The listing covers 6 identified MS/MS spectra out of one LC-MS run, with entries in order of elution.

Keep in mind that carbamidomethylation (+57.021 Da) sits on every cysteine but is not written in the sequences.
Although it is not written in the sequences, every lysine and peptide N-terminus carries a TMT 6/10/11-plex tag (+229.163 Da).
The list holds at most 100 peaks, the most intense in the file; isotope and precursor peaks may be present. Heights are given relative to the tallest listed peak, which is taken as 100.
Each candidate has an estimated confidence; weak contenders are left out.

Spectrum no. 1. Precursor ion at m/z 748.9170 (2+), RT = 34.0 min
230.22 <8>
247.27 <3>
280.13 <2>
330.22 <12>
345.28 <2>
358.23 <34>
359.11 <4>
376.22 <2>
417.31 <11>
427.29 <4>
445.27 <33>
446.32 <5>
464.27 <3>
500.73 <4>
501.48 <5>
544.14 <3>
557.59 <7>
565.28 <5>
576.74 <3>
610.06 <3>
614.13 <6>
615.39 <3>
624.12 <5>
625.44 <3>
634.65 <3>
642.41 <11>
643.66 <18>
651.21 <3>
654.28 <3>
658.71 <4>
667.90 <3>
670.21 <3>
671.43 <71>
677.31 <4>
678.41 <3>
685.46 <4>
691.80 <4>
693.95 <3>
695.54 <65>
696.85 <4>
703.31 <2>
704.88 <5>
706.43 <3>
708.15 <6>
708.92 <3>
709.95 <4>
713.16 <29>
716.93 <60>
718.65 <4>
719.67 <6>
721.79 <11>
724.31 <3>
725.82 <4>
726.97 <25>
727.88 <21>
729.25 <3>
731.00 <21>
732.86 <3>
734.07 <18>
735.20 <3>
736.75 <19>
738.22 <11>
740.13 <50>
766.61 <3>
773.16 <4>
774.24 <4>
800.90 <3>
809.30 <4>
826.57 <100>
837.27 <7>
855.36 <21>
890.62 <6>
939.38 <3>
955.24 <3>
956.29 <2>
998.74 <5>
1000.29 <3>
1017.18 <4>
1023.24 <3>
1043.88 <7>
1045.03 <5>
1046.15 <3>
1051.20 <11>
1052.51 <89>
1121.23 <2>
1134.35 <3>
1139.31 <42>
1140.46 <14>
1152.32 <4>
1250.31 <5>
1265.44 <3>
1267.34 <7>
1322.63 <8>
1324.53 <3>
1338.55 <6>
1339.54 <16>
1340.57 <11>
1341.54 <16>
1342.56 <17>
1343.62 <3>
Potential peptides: {"QSPEPSPVTLGR": "99%"}
Source protein: Bromodomain adjacent to zinc finger domain protein 1A (BAZ1A, Q9NRL2) | Protein's organism: Homo sapiens
Peaks accounted for: a1 at 330.22, y3 at 345.28, b1 at 358.23, b1 M+1 at 359.11, a2 at 417.31, b2-H2O at 427.29, b2 at 445.27, y6 at 642.41, b4-NH3 at 654.28, b4 at 671.43, precursor-H2O++ at 740.13, y8 at 826.57, b6 at 855.36, y10 at 1052.51, y11 at 1139.31, y11 M+1 at 1140.46, b11 at 1322.63

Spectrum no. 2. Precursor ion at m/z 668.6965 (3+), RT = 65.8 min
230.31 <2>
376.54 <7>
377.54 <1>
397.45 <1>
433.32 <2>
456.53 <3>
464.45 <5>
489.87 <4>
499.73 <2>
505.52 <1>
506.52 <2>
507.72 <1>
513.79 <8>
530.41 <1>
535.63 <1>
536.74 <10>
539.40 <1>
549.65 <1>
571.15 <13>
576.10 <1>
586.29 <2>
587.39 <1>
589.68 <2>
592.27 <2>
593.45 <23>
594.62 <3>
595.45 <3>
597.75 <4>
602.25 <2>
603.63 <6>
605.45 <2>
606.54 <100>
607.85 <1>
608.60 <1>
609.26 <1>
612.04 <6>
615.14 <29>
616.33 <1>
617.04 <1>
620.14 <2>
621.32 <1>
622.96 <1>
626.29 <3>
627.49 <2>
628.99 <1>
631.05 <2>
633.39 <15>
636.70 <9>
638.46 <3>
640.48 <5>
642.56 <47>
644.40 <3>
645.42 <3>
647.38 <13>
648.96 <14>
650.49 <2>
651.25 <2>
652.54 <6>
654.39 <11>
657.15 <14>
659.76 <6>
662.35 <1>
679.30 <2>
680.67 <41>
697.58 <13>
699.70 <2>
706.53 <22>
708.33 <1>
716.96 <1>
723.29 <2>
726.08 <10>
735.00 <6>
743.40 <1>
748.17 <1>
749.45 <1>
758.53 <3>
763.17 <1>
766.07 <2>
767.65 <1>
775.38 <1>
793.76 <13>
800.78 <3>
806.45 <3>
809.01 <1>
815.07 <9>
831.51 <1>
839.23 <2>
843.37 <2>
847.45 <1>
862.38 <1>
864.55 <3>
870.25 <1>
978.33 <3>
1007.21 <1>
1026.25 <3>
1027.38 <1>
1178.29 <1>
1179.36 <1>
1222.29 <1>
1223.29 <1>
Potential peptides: {"HEVQFGVNAISGCK": "99%"}
Source protein: Tectonic-3 (TCTN3, Q6NUS6) | Protein's organism: Homo sapiens
Peaks accounted for: y1 at 376.54, y1 M+1 at 377.54, y2 at 536.74, b8++ at 571.15, y3 at 593.45, y3 M+1 at 594.62, b9-H2O++ at 597.75, b9++ at 606.54, y4 at 680.67, b11++ or b4-NH3 at 706.53, b12-H2O++ at 726.08, y5 at 793.76, b13++ at 815.07, y6 at 864.55

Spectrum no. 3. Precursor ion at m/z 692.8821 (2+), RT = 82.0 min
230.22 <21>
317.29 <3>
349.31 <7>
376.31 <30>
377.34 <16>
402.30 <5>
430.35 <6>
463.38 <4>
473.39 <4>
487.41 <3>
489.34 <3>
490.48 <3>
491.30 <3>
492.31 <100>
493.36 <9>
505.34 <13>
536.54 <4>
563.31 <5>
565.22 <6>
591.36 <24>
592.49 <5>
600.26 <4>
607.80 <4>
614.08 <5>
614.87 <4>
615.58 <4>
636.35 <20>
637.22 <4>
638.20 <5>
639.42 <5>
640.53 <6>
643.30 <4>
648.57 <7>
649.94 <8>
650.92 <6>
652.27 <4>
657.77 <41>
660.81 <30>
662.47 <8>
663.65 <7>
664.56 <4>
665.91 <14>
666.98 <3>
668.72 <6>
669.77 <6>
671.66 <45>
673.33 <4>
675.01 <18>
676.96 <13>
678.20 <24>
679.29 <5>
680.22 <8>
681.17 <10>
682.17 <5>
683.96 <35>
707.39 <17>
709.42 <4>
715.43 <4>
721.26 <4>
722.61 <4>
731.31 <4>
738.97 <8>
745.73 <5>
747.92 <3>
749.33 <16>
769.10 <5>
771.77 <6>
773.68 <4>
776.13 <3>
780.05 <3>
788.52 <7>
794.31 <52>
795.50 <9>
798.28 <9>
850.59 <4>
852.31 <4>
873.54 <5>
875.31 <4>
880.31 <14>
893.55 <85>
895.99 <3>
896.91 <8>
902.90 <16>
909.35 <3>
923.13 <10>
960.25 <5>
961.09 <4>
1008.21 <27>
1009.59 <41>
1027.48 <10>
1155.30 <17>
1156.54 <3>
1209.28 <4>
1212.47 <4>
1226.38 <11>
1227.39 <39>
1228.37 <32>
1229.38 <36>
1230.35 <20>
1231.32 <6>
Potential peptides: {"FDVSAMEK": "99%"}
Source protein: Transforming growth factor beta-2 proprotein (TGFB2, P61812) | Protein's organism: Homo sapiens
Peaks accounted for: a1 at 349.31, y1 at 376.31, y2-H2O at 487.41, b2 at 492.31, b2 M+1 at 493.36, y2 at 505.34, a3 at 563.31, b3 at 591.36, b3 M+1 at 592.49, y3 at 636.35, y3 M+1 at 637.22, b4 at 678.20, b4 M+1 at 679.29, precursor-H2O++ at 683.96, y4 at 707.39, b5-H2O at 731.31, b5 at 749.33, y5 at 794.31, y5 M+1 at 795.50, b6 at 880.31, y6 at 893.55, b7 at 1009.59

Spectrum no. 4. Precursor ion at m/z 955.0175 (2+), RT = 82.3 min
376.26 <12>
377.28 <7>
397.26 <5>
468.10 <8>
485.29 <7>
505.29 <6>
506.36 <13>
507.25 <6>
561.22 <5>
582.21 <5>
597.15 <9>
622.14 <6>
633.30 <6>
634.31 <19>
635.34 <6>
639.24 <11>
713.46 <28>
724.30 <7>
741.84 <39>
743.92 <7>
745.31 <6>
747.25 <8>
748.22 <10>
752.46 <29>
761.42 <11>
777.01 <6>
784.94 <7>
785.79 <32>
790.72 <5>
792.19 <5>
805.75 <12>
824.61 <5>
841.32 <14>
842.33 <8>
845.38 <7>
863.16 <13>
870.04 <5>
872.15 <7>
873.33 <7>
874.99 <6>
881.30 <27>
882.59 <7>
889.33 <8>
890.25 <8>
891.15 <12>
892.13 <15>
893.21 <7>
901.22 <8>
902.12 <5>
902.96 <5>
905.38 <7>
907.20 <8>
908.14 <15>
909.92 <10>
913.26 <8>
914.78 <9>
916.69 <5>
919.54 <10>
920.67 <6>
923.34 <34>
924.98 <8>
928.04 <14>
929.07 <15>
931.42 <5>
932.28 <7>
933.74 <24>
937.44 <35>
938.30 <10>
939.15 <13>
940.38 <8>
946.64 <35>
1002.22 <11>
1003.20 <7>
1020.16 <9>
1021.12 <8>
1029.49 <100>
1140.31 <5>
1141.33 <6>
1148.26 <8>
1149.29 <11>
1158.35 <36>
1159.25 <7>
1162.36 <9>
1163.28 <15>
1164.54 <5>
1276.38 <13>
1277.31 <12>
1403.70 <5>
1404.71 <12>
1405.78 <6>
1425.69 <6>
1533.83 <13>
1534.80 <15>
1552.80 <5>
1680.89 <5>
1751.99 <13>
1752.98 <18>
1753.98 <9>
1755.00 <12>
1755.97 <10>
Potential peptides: {"FEQLCLQQQEK": "99%"}
Source protein: Microtubule-actin cross-linking factor 1, isoforms 1/2/3/4/5 (MACF1, Q9UPN3) | Protein's organism: Homo sapiens
Peaks accounted for: y1 at 376.26, y2 at 505.29, b2 at 506.36, y3 at 633.30, b3 at 634.31, b3 M+1 at 635.34, b4 at 747.25, y4 at 761.42, y5 or b5-H2O at 889.33, y7 at 1162.36, y9 at 1403.70, b9 at 1404.71, b9 M+1 at 1405.78, b10 at 1533.83

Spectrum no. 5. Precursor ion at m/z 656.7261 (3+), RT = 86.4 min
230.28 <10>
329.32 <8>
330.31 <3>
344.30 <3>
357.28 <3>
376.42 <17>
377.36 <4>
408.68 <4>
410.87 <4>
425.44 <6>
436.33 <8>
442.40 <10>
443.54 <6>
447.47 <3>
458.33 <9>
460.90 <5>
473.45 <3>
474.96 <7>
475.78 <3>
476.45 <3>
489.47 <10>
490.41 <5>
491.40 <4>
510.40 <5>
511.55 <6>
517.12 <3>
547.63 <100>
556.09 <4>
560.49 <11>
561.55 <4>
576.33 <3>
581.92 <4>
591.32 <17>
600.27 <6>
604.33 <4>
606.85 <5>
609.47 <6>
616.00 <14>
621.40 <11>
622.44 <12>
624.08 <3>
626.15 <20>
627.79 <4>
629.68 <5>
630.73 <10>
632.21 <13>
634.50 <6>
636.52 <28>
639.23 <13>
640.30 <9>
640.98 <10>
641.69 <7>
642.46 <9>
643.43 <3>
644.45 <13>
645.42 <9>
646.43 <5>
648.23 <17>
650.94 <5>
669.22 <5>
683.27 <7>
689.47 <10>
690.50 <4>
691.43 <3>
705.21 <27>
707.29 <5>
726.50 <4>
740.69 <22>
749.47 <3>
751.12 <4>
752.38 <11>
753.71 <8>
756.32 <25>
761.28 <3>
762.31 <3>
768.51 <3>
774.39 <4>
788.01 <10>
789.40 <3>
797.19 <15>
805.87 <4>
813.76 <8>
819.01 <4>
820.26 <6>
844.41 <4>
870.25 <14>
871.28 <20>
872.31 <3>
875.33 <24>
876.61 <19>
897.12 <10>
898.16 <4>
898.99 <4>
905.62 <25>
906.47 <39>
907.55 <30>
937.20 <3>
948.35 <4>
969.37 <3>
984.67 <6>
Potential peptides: {"LDKYDSVEAIK": "99%"}
Source protein: Semaphorin-5A (SEMA5A, Q13591) | Protein's organism: Homo sapiens
Peaks accounted for: y1 at 376.42, y1 M+1 at 377.36, b2 at 458.33, y2 at 489.47, b5++ at 547.63, y3 at 560.49, y3 M+1 at 561.55, b6++ at 591.32, y4 at 689.47, y4 M+1 at 690.50, b8++ at 705.21, b9++ at 740.69, y9++ at 756.32, b10++ at 797.19, y10++ at 813.76

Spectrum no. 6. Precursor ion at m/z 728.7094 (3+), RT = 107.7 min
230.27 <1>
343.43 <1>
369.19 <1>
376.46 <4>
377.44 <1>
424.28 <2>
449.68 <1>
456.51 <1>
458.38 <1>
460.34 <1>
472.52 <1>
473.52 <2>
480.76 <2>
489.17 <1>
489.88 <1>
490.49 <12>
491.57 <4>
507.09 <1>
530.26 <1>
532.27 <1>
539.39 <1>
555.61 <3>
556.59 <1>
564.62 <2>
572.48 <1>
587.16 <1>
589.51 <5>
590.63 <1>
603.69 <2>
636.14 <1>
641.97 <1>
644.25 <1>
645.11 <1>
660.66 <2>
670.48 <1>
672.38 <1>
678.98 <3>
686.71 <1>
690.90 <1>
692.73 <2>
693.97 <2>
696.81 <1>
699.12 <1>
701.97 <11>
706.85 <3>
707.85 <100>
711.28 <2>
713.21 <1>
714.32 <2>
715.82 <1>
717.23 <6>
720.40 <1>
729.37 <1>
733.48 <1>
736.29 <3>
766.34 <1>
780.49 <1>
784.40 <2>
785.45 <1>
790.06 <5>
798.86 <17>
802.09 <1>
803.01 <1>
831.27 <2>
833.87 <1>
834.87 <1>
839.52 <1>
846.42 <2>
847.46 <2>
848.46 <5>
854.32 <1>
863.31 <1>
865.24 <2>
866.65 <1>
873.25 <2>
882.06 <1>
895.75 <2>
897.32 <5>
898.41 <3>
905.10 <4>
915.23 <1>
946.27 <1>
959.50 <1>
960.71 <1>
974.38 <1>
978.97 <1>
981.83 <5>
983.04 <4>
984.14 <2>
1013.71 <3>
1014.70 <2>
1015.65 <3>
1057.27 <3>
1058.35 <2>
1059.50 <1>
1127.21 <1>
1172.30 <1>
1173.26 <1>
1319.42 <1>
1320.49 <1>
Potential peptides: {"ILVDNLCDM[Oxidation]EM[Oxidation]VNK": "99%"}
Source protein: Protein phosphatase 1 regulatory subunit 12A (PPP1R12A, O14974) | Protein's organism: Homo sapiens
Peaks accounted for: y1 at 376.46, y1 M+1 at 377.44, y2 at 490.49, y2 M+1 at 491.57, b3 at 555.61, b3 M+1 at 556.59, y7++ at 564.62, y3 at 589.51, y3 M+1 at 590.63, b9++ at 660.66, b5 at 784.40, b5 M+1 at 785.45, b11++ at 798.86, b13++ at 905.10

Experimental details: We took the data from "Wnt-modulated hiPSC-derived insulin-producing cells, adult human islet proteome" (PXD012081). The biological material was derived from Homo sapiens. Sample conditions: run type: fraction series; material: hiPSC-derived pancreatic endocrine cells and adult pancreatic islets (mixed in TMT pool); extract: basic pH reversed-phase peptide fraction. Enzymatic digestion was performed using trypsin. The measurements used Orbitrap Fusion as the mass spectrometer and CID for fragmentation. MS2 resolution: low (0.5 m/z tolerance).